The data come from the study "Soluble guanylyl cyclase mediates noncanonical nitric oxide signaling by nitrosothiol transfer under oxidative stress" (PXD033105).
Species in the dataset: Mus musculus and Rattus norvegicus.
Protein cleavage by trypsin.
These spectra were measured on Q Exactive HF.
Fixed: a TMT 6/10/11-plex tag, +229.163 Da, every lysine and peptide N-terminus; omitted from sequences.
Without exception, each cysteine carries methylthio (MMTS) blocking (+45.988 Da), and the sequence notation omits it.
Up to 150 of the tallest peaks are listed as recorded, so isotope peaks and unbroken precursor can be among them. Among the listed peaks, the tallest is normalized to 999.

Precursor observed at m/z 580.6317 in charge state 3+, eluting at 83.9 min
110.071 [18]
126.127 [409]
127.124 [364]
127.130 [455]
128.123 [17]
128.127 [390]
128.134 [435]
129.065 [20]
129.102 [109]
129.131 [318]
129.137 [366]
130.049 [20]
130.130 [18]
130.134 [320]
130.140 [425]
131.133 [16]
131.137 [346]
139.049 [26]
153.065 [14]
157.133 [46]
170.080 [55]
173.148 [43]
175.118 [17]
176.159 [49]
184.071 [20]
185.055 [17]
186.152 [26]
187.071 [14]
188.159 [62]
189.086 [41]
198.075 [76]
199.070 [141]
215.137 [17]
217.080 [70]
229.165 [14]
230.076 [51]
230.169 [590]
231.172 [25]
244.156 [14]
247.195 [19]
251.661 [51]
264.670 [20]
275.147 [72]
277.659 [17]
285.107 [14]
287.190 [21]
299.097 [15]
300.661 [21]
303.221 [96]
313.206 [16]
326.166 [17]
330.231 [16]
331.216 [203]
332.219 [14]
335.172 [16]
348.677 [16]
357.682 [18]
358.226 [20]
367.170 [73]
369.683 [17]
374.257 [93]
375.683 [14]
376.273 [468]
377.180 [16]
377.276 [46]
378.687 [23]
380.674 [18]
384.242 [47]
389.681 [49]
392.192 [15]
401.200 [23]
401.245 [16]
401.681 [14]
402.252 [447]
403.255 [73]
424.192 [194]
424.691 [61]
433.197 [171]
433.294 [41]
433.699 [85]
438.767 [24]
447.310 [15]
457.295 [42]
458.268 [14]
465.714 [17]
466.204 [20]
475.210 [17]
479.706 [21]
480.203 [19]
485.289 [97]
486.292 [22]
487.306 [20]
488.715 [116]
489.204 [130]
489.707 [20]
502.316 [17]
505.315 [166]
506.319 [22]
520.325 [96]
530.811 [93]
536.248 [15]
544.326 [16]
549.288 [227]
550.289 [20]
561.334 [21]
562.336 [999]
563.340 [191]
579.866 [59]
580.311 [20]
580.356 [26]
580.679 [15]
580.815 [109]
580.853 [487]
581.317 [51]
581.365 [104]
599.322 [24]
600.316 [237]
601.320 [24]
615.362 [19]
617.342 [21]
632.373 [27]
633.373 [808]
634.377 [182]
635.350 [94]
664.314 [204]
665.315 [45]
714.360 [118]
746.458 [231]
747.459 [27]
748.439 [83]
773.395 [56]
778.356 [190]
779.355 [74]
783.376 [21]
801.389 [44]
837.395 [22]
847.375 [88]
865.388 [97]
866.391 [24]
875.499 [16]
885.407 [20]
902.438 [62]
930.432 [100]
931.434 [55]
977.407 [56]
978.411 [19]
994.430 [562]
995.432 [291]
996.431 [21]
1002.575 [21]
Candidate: TAM(ox)DNSEIAGEK
How sure: confident, 99%
Modifications: oxidation on M3
Chemical formula: C66[13C]8H124N16[15N]2O27S
Calculated monoisotopic mass: 1738.8813 Da
Mass error: -4.6 ppm
Share of listed intensity explained: 75%
Bonds covered: 11 of 11
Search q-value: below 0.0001
Fragment annotation:
126.127,tag reporter
127.124,tag reporter
127.130,tag reporter
128.123,tag reporter
128.127,tag reporter
128.134,tag reporter
129.065,int AG
129.131,tag reporter
129.137,tag reporter
130.130,tag reporter
130.134,tag reporter
130.140,tag reporter
131.133,tag reporter
131.137,tag reporter
187.071,int GE
189.086,int SE-CO
199.070,int SE-H2O
217.080,int SE
230.076,int DN
230.169,cleaved tag
231.172,cleaved tag isotope
244.156,y2-H2O 2+
303.221,a1
331.216,b1
332.219,b1 isotope
374.257,a2
376.273,y1
377.276,y1 isotope
384.242,b2-H2O
401.200,int SEIA
402.252,b2
403.255,b2 isotope
485.289,b3-CH4SO
486.292,b3-CH4SO isotope
487.306,y2-H2O
505.315,y2
506.319,y2 isotope
544.326,y3-H2O
549.288,b3
550.289,b3 isotope
562.336,y3
563.340,y3 isotope
600.316,b4-CH4SO
601.320,b4-CH4SO isotope
615.362,y4-H2O
633.373,y4
634.377,y4 isotope
664.314,b4
665.315,b4 isotope
714.360,b5-CH4SO
746.458,y5
747.459,y5 isotope
778.356,b5
779.355,b5 isotope
801.389,b6-CH4SO
837.395,a6
847.375,b6-H2O
865.388,b6
866.391,b6 isotope
875.499,y6
930.432,b7-CH4SO
931.434,b7-CH4SO isotope
977.407,b7-NH3
978.411,b7-NH3 isotope
994.430,b7
995.432,b7 isotope
996.431,b7 2nd isotope